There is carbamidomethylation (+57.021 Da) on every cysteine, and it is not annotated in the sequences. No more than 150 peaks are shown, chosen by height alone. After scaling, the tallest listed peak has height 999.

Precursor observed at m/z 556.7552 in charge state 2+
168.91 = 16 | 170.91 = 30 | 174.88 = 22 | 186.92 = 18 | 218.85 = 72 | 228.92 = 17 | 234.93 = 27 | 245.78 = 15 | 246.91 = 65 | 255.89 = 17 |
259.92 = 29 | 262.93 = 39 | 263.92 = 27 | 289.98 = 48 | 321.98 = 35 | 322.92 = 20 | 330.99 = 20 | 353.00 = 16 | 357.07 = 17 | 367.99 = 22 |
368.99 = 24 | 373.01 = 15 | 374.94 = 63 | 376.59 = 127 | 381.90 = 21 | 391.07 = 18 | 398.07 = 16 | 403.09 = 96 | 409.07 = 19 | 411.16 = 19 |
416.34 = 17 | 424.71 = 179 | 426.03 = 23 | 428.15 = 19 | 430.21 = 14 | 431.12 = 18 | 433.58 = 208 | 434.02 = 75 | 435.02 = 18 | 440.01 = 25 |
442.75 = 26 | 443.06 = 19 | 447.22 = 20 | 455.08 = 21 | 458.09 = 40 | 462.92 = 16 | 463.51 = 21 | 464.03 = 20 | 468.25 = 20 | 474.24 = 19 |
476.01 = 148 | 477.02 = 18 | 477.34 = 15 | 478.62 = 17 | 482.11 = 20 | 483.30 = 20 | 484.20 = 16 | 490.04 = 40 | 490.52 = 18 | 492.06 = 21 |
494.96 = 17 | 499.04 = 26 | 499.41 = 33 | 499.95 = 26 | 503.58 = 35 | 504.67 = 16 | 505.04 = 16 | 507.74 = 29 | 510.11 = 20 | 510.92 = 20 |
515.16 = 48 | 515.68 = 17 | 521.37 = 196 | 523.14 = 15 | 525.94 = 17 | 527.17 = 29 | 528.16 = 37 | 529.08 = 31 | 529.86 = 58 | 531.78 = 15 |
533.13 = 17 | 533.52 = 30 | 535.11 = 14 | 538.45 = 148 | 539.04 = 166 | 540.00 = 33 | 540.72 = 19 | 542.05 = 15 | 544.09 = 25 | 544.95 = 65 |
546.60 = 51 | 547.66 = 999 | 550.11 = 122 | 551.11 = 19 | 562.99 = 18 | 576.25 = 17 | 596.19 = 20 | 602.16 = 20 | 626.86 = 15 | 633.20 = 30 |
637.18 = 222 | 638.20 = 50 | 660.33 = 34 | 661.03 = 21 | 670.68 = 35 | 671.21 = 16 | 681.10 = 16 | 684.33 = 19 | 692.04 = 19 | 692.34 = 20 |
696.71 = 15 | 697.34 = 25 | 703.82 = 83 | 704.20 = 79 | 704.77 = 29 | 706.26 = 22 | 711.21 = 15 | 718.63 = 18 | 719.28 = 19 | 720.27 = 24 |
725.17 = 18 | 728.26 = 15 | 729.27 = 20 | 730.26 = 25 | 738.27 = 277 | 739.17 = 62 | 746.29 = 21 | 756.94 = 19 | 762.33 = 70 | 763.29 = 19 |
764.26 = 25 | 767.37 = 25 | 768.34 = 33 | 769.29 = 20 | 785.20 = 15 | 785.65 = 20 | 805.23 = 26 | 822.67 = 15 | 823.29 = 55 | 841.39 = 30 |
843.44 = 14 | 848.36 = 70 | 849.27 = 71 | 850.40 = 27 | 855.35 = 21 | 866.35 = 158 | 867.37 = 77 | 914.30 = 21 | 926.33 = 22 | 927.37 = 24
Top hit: DMQTSFLDR - near certain, 99%
Modified residues: none
Elemental formula: C46H73N13O17S
Mass error: -0.9 ppm
Share of listed intensity explained: 45%
Backbone bonds with an ion: 7 of 8
Stretches of unproven order: D1-M2
Peak annotations:
- 547.66: precursor-H2O++
- 738.27: y6
- 637.18: y5
- 433.58: y7++
- 424.71: y7-H2O++
- 866.35: y7
- 476.01: b4
- 550.11: y4
- 403.09: y3
- 867.37: y7 isotope
- 849.27: y7-NH3
- 246.91: b2
- 374.94: b3
- 739.17: y6 isotope
- 823.29: b7
- 638.20: y5 isotope
- 289.98: y2
- 458.09: b4-H2O
- 850.40: y7-NH3 isotope
- 805.23: b7-H2O
- 720.27: y6-H2O
- 174.88: y1
- 551.11: y4 isotope
- 477.02: b4 isotope

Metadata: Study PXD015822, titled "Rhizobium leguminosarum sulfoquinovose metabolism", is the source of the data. The sample was taken from Rhizobium cf. leguminosarum. Digestion enzyme: trypsin. The instrument in this experiment was LTQ Orbitrap Elite; ions were fragmented by CID. Fragments were measured at unit resolution, so match them within 0.5 m/z.